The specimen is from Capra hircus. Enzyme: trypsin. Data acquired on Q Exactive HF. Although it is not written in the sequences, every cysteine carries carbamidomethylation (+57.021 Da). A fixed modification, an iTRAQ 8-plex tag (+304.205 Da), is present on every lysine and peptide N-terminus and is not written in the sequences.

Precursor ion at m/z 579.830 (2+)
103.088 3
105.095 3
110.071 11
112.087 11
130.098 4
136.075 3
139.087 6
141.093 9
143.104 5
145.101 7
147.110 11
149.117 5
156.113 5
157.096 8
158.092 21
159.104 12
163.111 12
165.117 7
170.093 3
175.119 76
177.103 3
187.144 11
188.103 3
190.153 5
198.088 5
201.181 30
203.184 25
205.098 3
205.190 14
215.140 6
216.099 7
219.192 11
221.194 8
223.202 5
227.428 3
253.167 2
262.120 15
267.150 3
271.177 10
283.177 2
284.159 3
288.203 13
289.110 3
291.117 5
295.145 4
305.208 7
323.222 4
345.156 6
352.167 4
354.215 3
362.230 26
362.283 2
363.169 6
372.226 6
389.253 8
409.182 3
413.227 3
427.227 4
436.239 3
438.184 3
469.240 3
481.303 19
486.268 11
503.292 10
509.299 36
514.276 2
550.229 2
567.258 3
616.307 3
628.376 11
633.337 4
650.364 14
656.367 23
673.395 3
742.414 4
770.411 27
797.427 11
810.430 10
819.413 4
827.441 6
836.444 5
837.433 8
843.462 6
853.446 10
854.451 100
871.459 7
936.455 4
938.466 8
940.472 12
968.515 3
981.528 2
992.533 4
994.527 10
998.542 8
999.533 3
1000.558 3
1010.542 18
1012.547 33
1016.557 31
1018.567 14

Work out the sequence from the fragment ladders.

The precursor's neutral mass is 1157.645 Da, given m/z 579.830 and charge 2+.

y ions in order from the C-terminus, measured from water plus a proton (19.018):
y1 175.119: +156.101 = R
y2 288.203: +113.084 = L/I
y3 389.253: +101.050 = T
y4 503.292: +114.039 = N
y5 650.364: +147.072 = F
y6 797.427: +147.063 = F
What is left from the last y ion to MH+: 361.23 = G with the terminal +304.21

b series from the N-terminal end, starting value H+ (1.007):
b1 362.230: +361.223 = G with the terminal +304.21
b2 509.299: +147.069 = F
b3 656.367: +147.068 = F
b4 770.411: +114.044 = N
b5 871.459: +101.048 = T
Subtracting water and the last b ion from MH+: 269.18 = a gap, perhaps L/I + R

The peptide matched here is GFFNTLR; its mass is calculated as 1157.650 Da. The ladders do not distinguish L from I.

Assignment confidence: firm, 99%
Labelled peaks: 175.119: y1+, 509.299: b2+, 770.411: b4+, 362.230: b1+, 656.367: b3+, 158.092: y1-NH3+, 481.303: a2+, 262.120: FN internal, 650.364: y5+, 288.203: y2+, 187.144: TL-CO internal, 112.087: imm(R-NH3), 628.376: a3+, 486.268: y4-NH3+, 797.427: y6+, 271.177: y2-NH3+, 853.446: b5-H2O+, 503.292: y4+, 389.253: y3+, 871.459: b5+, 216.099: NT internal, 215.140: TL internal, 372.226: y3-NH3+, 843.462: a5+, 198.088: NT-H2O internal, 742.414: a4+, 633.337: y5-NH3+, 295.145: FF internal, 267.150: FF-CO internal, 188.103: NT-CO internal